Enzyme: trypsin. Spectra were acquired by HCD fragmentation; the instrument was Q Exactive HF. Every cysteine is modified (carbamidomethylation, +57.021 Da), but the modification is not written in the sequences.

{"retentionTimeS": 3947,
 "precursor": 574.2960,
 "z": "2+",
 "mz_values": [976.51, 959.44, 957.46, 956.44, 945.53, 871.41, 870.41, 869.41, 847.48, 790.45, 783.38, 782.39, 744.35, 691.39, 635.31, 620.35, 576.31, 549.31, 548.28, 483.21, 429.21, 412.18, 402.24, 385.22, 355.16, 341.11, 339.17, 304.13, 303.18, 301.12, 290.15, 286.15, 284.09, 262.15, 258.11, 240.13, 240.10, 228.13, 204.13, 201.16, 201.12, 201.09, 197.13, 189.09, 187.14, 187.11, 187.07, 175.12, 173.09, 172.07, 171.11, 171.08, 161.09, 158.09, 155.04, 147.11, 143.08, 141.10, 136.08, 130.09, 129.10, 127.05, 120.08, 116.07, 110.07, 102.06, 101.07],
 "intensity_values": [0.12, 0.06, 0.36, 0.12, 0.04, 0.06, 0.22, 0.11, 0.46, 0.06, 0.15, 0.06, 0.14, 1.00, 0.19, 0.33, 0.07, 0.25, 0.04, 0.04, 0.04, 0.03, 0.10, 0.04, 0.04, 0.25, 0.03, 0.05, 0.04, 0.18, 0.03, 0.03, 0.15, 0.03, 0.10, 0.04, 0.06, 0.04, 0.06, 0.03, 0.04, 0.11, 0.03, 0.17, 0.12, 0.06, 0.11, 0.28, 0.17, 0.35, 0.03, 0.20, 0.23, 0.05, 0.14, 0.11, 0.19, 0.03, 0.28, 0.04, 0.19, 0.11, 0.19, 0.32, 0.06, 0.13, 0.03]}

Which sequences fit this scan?
GNEGVAAFVQR - near certain, 99%

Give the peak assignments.
y_1 175.12
y_2 303.18
y_3 402.24
y_4 549.31
y_5 620.35
y_6 691.39
y_7 790.45
y_8 847.48
y_9 976.51
b_2 172.07
b_3 301.12
y_1-NH3 158.09
y_2-NH3 286.15
y_3-NH3 385.22
b_2-NH3 155.04
b_3-NH3 284.09
b_4-NH3 341.11
b_10-NH3 956.44
int(AA) 143.08
int(VA) 171.11
int(EG) 187.07
int(VQ) 228.13
int(AAF) 290.15
Q immonium 101.07
E immonium 102.06
F immonium 120.08